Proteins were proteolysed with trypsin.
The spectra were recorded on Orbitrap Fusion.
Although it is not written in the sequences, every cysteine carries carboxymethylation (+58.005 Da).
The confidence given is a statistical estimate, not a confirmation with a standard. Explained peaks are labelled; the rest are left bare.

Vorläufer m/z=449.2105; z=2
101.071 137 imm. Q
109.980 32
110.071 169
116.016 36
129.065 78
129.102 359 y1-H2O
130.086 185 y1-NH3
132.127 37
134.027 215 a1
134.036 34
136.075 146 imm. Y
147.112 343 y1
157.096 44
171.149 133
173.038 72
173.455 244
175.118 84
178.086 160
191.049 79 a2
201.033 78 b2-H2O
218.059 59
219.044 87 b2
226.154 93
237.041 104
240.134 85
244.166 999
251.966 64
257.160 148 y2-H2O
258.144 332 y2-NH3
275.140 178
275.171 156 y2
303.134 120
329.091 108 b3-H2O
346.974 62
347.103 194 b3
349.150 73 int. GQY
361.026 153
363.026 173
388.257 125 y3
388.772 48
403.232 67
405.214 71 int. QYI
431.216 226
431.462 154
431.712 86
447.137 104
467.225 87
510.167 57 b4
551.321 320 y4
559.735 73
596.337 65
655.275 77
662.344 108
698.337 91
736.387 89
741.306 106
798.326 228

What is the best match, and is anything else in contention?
{"CGQYIQK": "99%"}

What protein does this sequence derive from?
Myoferlin (Myof, Q69ZN7), residues 1454 to 1460.

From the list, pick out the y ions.
y1, y2, y3 and y4.